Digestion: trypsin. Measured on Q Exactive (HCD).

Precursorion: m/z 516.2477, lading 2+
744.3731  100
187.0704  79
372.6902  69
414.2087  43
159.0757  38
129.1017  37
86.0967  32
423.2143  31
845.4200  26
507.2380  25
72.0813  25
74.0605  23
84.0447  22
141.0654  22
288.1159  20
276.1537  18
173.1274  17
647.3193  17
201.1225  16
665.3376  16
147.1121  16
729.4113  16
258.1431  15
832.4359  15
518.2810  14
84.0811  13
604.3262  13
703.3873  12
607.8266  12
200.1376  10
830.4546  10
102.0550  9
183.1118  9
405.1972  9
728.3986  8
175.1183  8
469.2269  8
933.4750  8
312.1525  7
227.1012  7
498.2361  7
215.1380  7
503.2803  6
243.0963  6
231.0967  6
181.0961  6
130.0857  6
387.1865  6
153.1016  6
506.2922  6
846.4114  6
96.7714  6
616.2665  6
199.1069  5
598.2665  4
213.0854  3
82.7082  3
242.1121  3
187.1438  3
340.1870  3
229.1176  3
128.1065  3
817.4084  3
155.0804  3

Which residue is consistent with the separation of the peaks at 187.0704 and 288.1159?
That is a gap of 101.0455, so it matches threonine (T) (residue mass 101.0477).

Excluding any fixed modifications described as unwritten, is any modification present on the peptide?
No, nothing to report.

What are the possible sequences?
GETPELEEK
Certainty: very high, 99%
Not ruled out: n/a

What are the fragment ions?
74.0605,imm. T
84.0447,imm. E-H2O
84.0811,imm. K-NH3
86.0967,imm. L/I
102.0550,imm. E
129.1017,y1-H2O
130.0857,y1-NH3
147.1121,y1
159.0757,a2
181.0961,TP-H2O internal
187.0704,b2
199.1069,TP internal
213.0854,ET-H2O internal
227.1012,PE internal
231.0967,ET internal
258.1431,y2-H2O
276.1537,y2
288.1159,b3
340.1870,PEL internal
372.6902,y6²⁺
387.1865,y3-H2O
405.1972,y3
414.2087,y7-H2O²⁺
423.2143,y7²⁺
469.2269,PELE internal
507.2380,precursor-H2O²⁺
518.2810,y4
598.2665,PELEE internal
647.3193,y5
744.3731,y6
845.4200,y7

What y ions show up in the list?
y1, y2, y3, y4, y5, y6 and y7.

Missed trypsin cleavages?
No missed sites.

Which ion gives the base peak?
m/z 744.3731 represents y6, namely the last 6 residues (PELEEK), charge 1+.